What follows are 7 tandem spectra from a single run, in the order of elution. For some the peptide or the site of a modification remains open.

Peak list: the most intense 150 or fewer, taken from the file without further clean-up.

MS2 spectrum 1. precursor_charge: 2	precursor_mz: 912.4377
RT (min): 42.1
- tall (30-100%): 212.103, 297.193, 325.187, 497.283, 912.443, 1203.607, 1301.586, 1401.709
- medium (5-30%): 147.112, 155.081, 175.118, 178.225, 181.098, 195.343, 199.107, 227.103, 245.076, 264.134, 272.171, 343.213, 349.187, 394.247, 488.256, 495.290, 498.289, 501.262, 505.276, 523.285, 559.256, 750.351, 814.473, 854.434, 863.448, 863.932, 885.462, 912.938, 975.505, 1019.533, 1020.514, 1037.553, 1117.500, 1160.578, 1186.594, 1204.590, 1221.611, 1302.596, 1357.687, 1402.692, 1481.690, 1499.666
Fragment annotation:
175.118  y1 +R
343.213  y3 +PA
497.283  y5 +PG
1117.500  y11
559.256  y11++
1301.586  y13 +PS
1499.666  y15 +PT
750.351  y15++
155.081  b2 +PG
212.103  b3 +G
325.187  b4 +L
523.285  b6 +PT
1160.578  b13
1481.690  b16 +S(ph)PG
1019.533  y11-H3PO4
1203.607  y13-H3PO4
1401.709  y15-H3PO4
505.276  b6-H2O
297.193  a4
495.290  a6
863.448  parent-H3PO4++
181.098  int(PT-H2O)
199.107  int(PT)
498.289  y5 isotope
1302.596  y13 isotope
Possible identities: {"PGGLPTPSPGPTTS(ph)PGPAR": "80%", "PGGLPTPSPGPT(ph)TSPGPAR": "10%", "PGGLPTPSPGPTT(ph)SPGPAR": "5%"}
The peaks do not settle the modification site.

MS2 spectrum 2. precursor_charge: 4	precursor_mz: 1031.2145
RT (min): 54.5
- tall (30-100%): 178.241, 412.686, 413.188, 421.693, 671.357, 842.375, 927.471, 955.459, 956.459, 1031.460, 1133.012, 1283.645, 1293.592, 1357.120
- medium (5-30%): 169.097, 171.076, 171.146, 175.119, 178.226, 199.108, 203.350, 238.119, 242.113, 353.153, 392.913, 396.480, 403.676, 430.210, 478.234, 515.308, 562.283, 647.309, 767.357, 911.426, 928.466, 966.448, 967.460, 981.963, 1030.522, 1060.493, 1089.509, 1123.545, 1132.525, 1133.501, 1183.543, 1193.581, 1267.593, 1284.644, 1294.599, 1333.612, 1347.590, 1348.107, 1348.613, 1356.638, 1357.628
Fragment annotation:
175.119  y1 +R
515.308  y4 +PSR
430.210  b4
842.375  b8
421.693  b8++
955.459  b9 +L
478.234  b9++
1123.545  b11 +PA
562.283  b11++
671.357  y6-H3PO4
767.357  y14-H3PO4++
966.448  y18-H3PO4++
1060.493  y20-H3PO4++
1132.525  y22-H3PO4++
1356.638  y26-H3PO4++
412.686  b8-H2O++
647.309  b13-H2O++
927.471  a9
169.097  int(PA)
199.108  int(TP)
413.188  b8-H2O++ isotope
928.466  a9 isotope
956.459  b9 isotope
Possible identities: {"SRGEHSSTLPASTPSYTSGTSPTSLSSLEEDSDSS(ph)PSRR selected as M+1": "75%", "SRGEHSSTLPASTPSYTSGTSPTSLSSLEEDSDS(ph)SPSRR selected as M+1": "5%"}
The peaks do not settle the modification site.

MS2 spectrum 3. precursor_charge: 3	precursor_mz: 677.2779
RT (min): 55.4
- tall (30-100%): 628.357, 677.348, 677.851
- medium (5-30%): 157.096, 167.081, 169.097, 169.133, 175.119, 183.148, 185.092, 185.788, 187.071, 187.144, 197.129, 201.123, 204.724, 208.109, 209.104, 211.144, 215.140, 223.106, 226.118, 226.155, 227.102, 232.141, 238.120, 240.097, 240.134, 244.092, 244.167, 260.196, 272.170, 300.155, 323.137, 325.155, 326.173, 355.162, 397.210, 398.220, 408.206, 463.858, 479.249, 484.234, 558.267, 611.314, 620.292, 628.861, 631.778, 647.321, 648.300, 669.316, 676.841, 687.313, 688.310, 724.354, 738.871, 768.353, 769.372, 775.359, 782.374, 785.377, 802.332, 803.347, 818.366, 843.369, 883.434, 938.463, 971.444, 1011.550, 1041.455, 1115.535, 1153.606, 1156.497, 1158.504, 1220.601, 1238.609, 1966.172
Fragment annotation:
175.119  y1 +R
232.141  y2 +G
558.267  y4 +YY
687.313  y5 +E
802.332  y6 +D
209.104  b2 +AH
484.234  b5 +GAF
775.359  b7 +YQ
1041.455  y9-H3PO4
1156.497  y10-H3PO4
688.310  y5 isotope
Possible identities: {"AHGAFYQDGS(ph)LDEYYGR selected as M+1": "98%"}
Modifications: phosphorylation on S10
Matched intensity: 16%

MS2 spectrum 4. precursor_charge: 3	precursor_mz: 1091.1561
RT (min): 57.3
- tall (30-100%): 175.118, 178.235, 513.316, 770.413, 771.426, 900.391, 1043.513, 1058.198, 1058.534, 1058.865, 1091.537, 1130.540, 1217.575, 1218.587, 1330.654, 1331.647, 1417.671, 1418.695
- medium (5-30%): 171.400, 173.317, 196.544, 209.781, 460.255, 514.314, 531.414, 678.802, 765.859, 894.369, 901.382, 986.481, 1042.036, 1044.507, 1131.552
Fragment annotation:
175.118  y1 +R
513.316  y4 +PLQ
770.413  y6 +QE
986.481  y8 +TD
1043.513  y9 +G
1130.540  y10 +S
1217.575  y11 +S
1330.654  y12 +L
1417.671  y13 +S
900.391  b9-H3PO4
1044.507  y9 isotope
1131.552  y10 isotope
1218.587  y11 isotope
1331.647  y12 isotope
Possible identities: {"GDADTRTNS(ph)PDLDSQSLSLSSGTDQEPLQR selected as M+1": "60%", "GDADT(ph)RTNSPDLDSQSLSLSSGTDQEPLQR selected as M+1": "15%", "GDADTRT(ph)NSPDLDSQSLSLSSGTDQEPLQR selected as M+1": "10%"}
The peaks do not settle the modification site.

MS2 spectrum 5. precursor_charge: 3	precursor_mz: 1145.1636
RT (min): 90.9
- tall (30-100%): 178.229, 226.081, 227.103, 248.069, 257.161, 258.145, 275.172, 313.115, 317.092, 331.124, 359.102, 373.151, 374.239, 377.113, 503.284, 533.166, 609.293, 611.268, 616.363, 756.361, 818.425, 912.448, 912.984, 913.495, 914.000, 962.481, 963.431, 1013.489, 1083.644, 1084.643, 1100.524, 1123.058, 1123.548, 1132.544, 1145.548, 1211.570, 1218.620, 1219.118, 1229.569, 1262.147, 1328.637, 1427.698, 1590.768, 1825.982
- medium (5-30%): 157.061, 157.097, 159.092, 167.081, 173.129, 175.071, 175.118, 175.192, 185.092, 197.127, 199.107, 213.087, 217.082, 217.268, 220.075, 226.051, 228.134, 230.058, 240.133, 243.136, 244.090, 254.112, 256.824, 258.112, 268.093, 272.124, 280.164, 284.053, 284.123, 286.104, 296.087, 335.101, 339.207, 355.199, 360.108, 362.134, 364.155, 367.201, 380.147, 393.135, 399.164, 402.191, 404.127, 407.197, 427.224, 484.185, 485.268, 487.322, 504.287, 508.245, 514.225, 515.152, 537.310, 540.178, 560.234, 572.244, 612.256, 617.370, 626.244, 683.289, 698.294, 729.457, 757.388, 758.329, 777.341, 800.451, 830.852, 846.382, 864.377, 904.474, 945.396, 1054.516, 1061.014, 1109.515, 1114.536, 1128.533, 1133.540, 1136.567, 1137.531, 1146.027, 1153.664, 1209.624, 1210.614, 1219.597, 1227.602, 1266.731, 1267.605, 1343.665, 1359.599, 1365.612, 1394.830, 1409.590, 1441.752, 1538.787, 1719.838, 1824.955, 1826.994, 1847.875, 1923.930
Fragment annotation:
275.172  y2 +QK
374.239  y3 +V
503.284  y4 +E
616.363  y5 +I
729.457  y6 +I
1083.644  y9 +PEK
1359.599  y23++
175.071  b2 +SS
335.101  b3 +C(cam)
257.161  y2-H2O
258.145  y2-NH3
485.268  y4-H2O
243.136  y4-H2O++
1824.955  y16-H3PO4
912.984  y16-H3PO4++
157.061  b2-H2O
317.092  b3-H2O
404.127  b4-H2O
533.166  b5-H2O
504.287  y4 isotope
617.370  y5 isotope
1084.643  y9 isotope
Possible identities: {"SSC(cam)SEYSPSIES(ph)DPEGFEIS(ph)PEKIIEVQK selected as M+2": "65%", "SSC(cam)SEYS(ph)PSIESDPEGFEIS(ph)PEKIIEVQK selected as M+2": "15%"}
The peaks do not settle the modification site.

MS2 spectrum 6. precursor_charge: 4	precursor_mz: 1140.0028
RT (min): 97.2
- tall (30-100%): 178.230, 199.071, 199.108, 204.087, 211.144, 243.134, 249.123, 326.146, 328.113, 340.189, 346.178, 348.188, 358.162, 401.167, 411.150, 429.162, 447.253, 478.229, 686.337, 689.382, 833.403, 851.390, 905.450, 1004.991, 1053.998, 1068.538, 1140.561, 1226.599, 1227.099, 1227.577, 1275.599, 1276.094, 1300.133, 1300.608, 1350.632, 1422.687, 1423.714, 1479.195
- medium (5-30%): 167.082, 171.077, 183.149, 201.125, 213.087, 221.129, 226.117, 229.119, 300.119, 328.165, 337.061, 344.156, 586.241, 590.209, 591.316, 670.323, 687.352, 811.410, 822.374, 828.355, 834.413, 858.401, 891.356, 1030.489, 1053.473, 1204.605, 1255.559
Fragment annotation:
348.188  y3 +SNK
447.253  y4 +V
689.382  y6 +LE
905.450  y8 +TD
1068.538  y9 +Y
1422.687  y12 +PKE
1053.473  y18++
1275.599  y22++
1053.998  y19-H3PO4++
1226.599  y22-H3PO4++
1300.133  y23-H3PO4++
199.071  b2-H2O
328.113  b3-H2O
429.162  b4-H2O
328.165  int(FPT-H2O)
340.189  int(PIE)
346.178  int(FPT)
358.162  int(IDE)
1227.099  y22-H3PO4++ isotope
1276.094  y22++ isotope
Possible identities: {"ESETFSDSS(ph)PIEIIDEFPTFVSAKDDS(ph)PKEYTDLEVSNK selected as M+1": "30%", "ES(ph)ETFSDSSPIEIIDEFPTFVSAKDDS(ph)PKEYTDLEVSNK selected as M+1": "20%", "ESETFSDSS(ph)PIEIIDEFPTFVS(ph)AKDDSPKEYTDLEVSNK selected as M+1": "10%", "ES(ph)ETFSDSSPIEIIDEFPTFVS(ph)AKDDSPKEYTDLEVSNK selected as M+1": "5%"}
The peaks do not settle the modification site.

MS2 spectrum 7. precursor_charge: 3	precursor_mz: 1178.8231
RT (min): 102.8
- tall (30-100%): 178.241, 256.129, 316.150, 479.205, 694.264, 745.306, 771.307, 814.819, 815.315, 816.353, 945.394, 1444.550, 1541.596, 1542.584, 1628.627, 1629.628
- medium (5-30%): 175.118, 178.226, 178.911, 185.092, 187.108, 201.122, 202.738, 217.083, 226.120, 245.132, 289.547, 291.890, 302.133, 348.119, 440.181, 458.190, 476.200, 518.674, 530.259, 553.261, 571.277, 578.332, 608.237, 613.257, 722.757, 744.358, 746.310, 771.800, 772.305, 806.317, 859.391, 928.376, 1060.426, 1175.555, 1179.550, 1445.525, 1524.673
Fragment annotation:
175.118  y1 +R
479.205  y4 +GC(cam)S
608.237  y5 +E
745.306  y6 +H
816.353  y7 +A
945.394  y8 +E
1060.426  y9 +D
476.200  b5
928.376  y8-NH3
694.264  y12-H3PO4++
1444.550  y13-H3PO4
1541.596  y14-H3PO4
771.307  y14-H3PO4++
1628.627  y15-H3PO4
814.819  y15-H3PO4++
256.129  b3-H2O
458.190  b5-H2O
571.277  b6-H2O
185.092  int(SP)
187.108  int(SV)
201.122  int(SL)
217.083  int(SE)
245.132  int(ML)
316.150  int(SDL)
746.310  y6 isotope
815.315  y15-H3PO4++ isotope
1629.628  y15-H3PO4 isotope
Possible identities: {"SSVSDLVNSLTSEMLMLSPGS(ph)EEDEAHEGC(cam)SR selected as M+1": "90%"}
Modifications: phosphorylation on S21 and carbamidomethylation on C30
Matched intensity: 61%

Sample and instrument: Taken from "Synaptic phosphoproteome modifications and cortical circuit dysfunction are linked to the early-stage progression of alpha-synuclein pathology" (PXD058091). Source species: Mus musculus. The enzyme used for digestion was trypsin. How were the spectra acquired? On Orbitrap Fusion Lumos, using HCD.